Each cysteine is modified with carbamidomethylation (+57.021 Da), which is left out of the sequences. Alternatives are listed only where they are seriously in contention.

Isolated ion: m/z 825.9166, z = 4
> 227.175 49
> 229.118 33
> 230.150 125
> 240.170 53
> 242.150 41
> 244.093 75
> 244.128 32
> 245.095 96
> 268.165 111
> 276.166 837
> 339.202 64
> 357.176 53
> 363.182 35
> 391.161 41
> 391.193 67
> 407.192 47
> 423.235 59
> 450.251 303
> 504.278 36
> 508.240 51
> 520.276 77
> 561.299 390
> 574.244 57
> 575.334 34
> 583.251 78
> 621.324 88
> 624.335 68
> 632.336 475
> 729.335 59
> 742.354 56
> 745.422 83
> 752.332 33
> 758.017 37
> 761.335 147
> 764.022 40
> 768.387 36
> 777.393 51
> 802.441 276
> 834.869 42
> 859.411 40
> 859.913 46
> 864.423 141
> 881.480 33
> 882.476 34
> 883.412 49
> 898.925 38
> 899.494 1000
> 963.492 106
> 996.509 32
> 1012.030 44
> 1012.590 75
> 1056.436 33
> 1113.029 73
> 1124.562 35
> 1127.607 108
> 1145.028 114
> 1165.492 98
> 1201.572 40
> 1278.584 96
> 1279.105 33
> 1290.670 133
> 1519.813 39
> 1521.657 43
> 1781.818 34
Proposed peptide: M[Oxidation]PSNFREEGTIQDFLTKYDIPGIAGIDTR (0.99)
Mods: oxidation on M1; Monoisotopic mass: 3299.6132 Da; Precursor mass error: +7.3 ppm; Intensity explained: 80%; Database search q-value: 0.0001; Protein: Carbamoyl phosphate synthase small chain (carA, C7G588); Taxon: Roseburia intestinalis
Annotated peaks:
> 227.175 49 [?]
> 229.118 33 [int DI]
> 230.150 125 [int TK]
> 240.170 53 [?]
> 242.150 41 [int IQ]
> 244.093 75 [int QD]
> 244.128 32 [y4-NH3^2]
> 245.095 96 [b2]
> 268.165 111 [int IPG]
> 276.166 837 [y2]
> 339.202 64 [int PGIA]
> 357.176 53 [int IQD]
> 363.182 35 [?]
> 391.161 41 [int QDF]
> 391.193 67 [y3]
> 407.192 47 [int KYD]
> 423.235 59 [?]
> 450.251 303 [y9^2]
> 504.278 36 [y4]
> 508.240 51 [int TKYD]
> 520.276 77 [int KYDI]
> 561.299 390 [y5]
> 574.244 57 [b10-H2O^2]
> 575.334 34 [?]
> 583.251 78 [b10^2]
> 621.324 88 [?]
> 624.335 68 [?]
> 632.336 475 [y6]
> 729.335 59 [?]
> 742.354 56 [?]
> 745.422 83 [y7]
> 752.332 33 [b13-H2O^2]
> 758.017 37 [?]
> 761.335 147 [b13^2]
> 764.022 40 [?]
> 768.387 36 [?]
> 777.393 51 [?]
> 802.441 276 [y8]
> 834.869 42 [b14^2]
> 859.411 40 [?]
> 859.913 46 [?]
> 864.423 141 [?]
> 881.480 33 [y9-H2O]
> 882.476 34 [y9-NH3]
> 883.412 49 [?]
> 898.925 38 [?]
> 899.494 1000 [y9]
> 963.492 106 [?]
> 996.509 32 [?]
> 1012.030 44 [y18^2]
> 1012.590 75 [?]
> 1056.436 33 [?]
> 1113.029 73 [?]
> 1124.562 35 [?]
> 1127.607 108 [y11]
> 1145.028 114 [b19^2]
> 1165.492 98 [b10]
> 1201.572 40 [b20^2]
> 1278.584 96 [b11]
> 1279.105 33 [?]
> 1290.670 133 [y12]
> 1519.813 39 [y14]
> 1521.657 43 [b13]
> 1781.818 34 [b15]

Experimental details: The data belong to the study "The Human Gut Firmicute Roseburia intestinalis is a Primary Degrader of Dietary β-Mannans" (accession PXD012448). organism=Roseburia intestinalis L1-82. Conditions of this sample: strain: L1-82; genome: PRJNA30005; medium: YCFA with 0.5% glucose; time: mid-exponential phase. Proteins were proteolysed with trypsin. Fragment spectra were generated by HCD and measured on Q Exactive.